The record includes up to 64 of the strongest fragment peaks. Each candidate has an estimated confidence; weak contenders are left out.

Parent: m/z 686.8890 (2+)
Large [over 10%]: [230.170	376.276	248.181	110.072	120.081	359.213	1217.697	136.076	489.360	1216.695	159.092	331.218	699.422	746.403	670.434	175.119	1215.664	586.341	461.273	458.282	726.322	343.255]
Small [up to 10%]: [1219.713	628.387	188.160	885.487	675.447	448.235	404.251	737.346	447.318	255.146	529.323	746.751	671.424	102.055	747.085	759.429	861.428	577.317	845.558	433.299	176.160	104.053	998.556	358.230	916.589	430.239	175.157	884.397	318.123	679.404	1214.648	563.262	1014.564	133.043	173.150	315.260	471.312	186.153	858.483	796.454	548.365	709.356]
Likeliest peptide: [TMT6plex]-EAFC[Carbamidomethyl]FLK[TMT6plex], probability 0.95
Modified residues: a TMT 6/10/11-plex tag on the N-terminus, carbamidomethylation on C4 and a TMT 6/10/11-plex tag on K7
Elemental formula: C59[13C]8H103N11[15N]2O15S
Calculated monoisotopic mass: 1371.7626 Da
Mass error: +0.6 ppm
Explained intensity: 36%
Bonds covered: 5 of 6
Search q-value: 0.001
Taxon: Homo sapiens
Neutral mass: 1371.763 Da
Marked peaks: 376.276: y1; 489.360: y2; 796.454: y4; 1014.564: y6; 359.213: b1; 577.317: b3; 737.346: b4; 331.218: a1; 709.356: a4; 102.055: imm. E; 120.081: imm. F; 133.043: imm. C(cam); 230.170: intact tag

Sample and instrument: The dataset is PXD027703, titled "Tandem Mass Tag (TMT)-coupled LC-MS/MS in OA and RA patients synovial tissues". Sample source (organism): Homo sapiens. Recorded for this sample: run type: fraction series; material: synovial tissue; mixed groups: rheumatoid arthritis pools and osteoarthritis pools; extract: high pH reversed-phase peptide fraction. Protease used: trypsin. Acquisition: HCD on Q Exactive.